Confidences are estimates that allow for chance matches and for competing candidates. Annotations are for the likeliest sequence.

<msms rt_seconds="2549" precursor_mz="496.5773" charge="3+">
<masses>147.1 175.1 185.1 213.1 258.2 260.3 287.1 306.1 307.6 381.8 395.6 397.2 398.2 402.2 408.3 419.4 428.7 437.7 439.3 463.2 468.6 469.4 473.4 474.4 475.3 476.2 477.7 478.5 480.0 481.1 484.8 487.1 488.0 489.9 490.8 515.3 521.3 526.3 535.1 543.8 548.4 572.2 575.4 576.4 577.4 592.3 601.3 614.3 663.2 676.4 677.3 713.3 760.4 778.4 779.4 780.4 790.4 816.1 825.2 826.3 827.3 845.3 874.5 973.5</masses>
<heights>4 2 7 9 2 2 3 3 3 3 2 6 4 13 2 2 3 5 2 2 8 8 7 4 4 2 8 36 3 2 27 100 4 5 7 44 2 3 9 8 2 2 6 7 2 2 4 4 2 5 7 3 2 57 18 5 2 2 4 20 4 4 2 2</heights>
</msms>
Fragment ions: 287.1 y2; 402.2 y3; 515.3 y4; 614.3 y5; 408.3 y7^2+; 572.2 b6; 760.4 b8; 874.5 b9; 973.5 b10; 487.1 b10^2+; 543.8 b11^2+; 601.3 b12^2+; 478.5 b10-18^2+; 535.1 b11-18^2+
Putative peptide: KDGGTLTSNVIDMH
How sure: confident, 99%
Theoretical neutral mass: 1486.7086 Da; Precursor error: +1.0 ppm; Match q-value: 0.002; From protein: Putative endopeptidase (SAMN02745229_03745, A0A1M6EM26); Protein positions: 449-462; Precursor neutral mass: 1486.710 Da; Residues the ladder does not order: K1-L6, M13-H14

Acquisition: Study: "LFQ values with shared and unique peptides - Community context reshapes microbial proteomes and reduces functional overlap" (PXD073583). Protein cleavage by trypsin. The method of fragmentation was CID. MS2 resolution: low (0.5 m/z tolerance).